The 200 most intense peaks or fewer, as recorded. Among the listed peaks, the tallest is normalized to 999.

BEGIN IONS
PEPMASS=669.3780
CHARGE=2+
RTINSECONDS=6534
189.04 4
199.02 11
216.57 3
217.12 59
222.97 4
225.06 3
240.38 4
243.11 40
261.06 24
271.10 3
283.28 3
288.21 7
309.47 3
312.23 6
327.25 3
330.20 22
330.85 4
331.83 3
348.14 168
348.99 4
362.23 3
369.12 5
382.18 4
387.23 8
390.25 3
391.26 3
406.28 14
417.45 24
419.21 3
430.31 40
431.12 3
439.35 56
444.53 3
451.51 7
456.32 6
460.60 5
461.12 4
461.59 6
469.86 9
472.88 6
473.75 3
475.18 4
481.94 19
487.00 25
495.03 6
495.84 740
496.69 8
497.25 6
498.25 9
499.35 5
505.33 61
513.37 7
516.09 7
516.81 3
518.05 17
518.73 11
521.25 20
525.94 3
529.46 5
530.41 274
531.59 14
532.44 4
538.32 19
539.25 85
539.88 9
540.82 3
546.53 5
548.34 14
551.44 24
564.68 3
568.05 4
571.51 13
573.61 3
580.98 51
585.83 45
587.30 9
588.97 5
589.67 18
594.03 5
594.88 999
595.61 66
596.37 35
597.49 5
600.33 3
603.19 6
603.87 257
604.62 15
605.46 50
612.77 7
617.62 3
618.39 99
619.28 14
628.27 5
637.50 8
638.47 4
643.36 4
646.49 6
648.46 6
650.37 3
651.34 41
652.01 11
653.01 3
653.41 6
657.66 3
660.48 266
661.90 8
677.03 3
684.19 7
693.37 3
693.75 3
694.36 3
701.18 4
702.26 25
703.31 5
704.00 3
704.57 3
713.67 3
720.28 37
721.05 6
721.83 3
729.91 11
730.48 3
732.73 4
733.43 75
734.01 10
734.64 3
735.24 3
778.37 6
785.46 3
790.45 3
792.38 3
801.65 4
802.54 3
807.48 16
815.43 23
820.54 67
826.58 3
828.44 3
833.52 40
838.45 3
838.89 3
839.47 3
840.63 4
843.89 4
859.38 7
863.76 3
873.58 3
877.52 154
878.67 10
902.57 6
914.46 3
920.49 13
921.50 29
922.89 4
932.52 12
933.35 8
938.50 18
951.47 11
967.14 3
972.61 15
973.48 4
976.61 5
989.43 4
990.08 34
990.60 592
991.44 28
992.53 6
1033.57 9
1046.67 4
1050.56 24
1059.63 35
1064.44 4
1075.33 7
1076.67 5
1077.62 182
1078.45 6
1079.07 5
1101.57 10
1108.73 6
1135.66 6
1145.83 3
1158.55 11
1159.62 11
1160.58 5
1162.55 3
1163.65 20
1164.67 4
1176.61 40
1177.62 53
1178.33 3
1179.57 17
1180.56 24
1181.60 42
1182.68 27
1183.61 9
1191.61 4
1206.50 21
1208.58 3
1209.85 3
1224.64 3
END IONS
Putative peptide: [TMTpro]-TVLDSGISEL (0.99)
PTMs: a TMTpro tag on the N-terminus
Molecular formula: C52[13C]7H101N11[15N]2O21
Theoretical neutral mass: 1336.7411 Da
Error: +0.3 ppm
Bond coverage: 7 of 9
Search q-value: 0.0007
Protein: Alpha-crystallin A chain (Cryaa, P24622)
Position in protein: 55-64
Taxon: Mus musculus
Peptide ends: one end was not made by the enzyme
Order not fixed by the main ion series: T1-V2, E9-L10
Peak annotations: 243.11 (y2-H2O) | 261.06 (y2) | 330.20 (y3-H2O) | 348.14 (y3) | 505.33 (b2) | 605.46 (y6) | 618.39 (b3) | 619.28 (b3 isotope) | 660.48 (parent-H2O^2) | 702.26 (y7-H2O) | 703.31 (y7-H2O isotope) | 720.28 (y7) | 733.43 (b4) | 815.43 (y8-H2O) | 820.54 (b5) | 833.52 (y8) | 877.52 (b6) | 878.67 (b6 isotope) | 990.60 (b7) | 991.44 (b7 isotope) | 1059.63 (b8-H2O) | 1077.62 (b8) | 1078.45 (b8 isotope)

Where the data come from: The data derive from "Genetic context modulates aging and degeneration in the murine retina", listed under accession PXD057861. The analysed material came from Mus musculus. The proteins underwent trypsin digestion. Spectra from Orbitrap Eclipse, fragmentation method CID. Expect fragment mass errors of up to 0.5 m/z.